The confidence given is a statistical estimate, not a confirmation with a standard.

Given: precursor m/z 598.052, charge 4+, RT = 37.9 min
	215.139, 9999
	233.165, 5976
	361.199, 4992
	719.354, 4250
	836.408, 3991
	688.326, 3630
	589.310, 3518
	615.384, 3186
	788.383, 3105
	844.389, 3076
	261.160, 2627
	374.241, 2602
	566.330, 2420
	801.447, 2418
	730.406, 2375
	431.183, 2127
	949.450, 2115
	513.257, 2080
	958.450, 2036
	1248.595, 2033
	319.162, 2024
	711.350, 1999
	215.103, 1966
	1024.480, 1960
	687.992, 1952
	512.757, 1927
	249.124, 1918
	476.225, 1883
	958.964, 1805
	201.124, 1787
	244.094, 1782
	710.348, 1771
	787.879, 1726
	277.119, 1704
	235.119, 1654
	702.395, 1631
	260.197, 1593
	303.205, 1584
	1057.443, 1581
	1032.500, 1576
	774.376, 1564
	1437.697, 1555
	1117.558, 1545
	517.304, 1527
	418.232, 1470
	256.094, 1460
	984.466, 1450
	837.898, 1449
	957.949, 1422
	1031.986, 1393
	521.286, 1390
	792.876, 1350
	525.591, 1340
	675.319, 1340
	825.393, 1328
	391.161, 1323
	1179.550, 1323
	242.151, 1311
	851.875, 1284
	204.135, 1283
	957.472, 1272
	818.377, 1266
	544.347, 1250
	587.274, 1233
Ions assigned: 303.21 -> y(3) +GVK, 374.24 -> y(4) +A, 544.35 -> y(6) +AV, 615.38 -> y(7) +A, 730.41 -> y(8) +D, 801.45 -> y(9) +A, 1437.70 -> y(16), 719.35 -> y(16) 2+, 787.88 -> y(17) 2+ +H, 525.59 -> y(17) 3+, 836.41 -> y(18) 2+ +P, 957.95 -> y(20) 2+ +EN, 687.99 -> y(21) 3+ +F, 215.14 -> b(2) +TI, 710.35 -> y(16)-H2O 2+, 242.15 -> int(AAV), 391.16 -> int(FEN), 688.33 -> y(21) 3+ M+1, 788.38 -> y(17) 2+ M+1, 958.45 -> y(20) 2+ M+1
Suggested sequence: TIIFENPHGAAVDSNADAAVAGVK and a sodium ion in place of a proton (+21.982 Da), position not fixed by the fragments
Est. probability: 90%
Alternatives: nothing close
Organism: Galleria mellonella
Neutral mass: 2388.179 Da

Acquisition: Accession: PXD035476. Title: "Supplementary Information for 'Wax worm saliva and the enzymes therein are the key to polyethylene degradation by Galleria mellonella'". The sample was sourced from Galleria mellonella. Saliva diluted in Tris-Cl/NaCl/DTT/glycerol buffer; tryptic peptides separated on Easy-nLC 1000 with PepMap C18 (15 cm), 60 min gradient; Q Exactive HF, data-dependent top-15 HCD, positive mode; Sequest/Proteome Discoverer search. The sample: material: saliva; time: larva; medium: beeswax. For digestion, trypsin was used. MS instrument: Q Exactive HF.